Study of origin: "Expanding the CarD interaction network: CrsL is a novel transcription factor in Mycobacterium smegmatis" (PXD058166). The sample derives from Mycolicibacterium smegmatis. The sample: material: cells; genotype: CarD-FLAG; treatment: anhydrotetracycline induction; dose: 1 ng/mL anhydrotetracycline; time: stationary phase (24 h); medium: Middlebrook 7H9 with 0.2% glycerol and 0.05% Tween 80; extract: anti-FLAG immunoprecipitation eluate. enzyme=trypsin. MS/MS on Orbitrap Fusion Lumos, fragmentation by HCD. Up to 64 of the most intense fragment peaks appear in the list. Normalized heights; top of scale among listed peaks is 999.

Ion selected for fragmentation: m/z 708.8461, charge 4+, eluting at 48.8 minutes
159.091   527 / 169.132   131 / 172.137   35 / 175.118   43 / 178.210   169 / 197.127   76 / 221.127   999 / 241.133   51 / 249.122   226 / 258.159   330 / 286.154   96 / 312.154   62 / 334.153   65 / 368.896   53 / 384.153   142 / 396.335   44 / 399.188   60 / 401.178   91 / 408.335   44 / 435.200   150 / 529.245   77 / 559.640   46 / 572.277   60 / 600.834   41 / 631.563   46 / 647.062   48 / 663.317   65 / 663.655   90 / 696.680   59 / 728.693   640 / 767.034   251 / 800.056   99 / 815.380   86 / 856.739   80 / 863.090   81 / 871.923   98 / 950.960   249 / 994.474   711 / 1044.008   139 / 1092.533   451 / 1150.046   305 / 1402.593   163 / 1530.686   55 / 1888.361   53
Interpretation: TFWVDPVSGTIVKSEEHGYQYYAR (secure)
Chemical formula: C131H186N32O39 | Theoretical neutral mass: 2831.3555 Da | Precursor mass error: -0.1 ppm | Explained intensity: 87% | Bond coverage: 14 of 23 | Observed mass: 2831.355 Da | Order not shown by the fragments: T1-F2, G9-T10, S14-E16, H17-Q20, Y21-A23
Fragment annotation:
ion	m/z
imm(W)	159.09
int. PV-CO	169.13
y1	175.12
int. PV	197.13
a2	221.13
b2	249.12
int. WV-CO	258.16
int. WV	286.15
int. VDP	312.15
int. FW	334.15
int. DPVS	399.19
int. WVD	401.18
b3	435.20
y8++	529.25
y4	572.28
y17+++	663.32
y17+++ isotope	663.66
y19+++	728.69
y20+++	767.03
y21+++	800.06
y13++	815.38
y14++	871.92
y16++	950.96
y17++	994.47
y18++	1044.01
y19++	1092.53
y20++	1150.05
y11	1402.59
y12	1530.69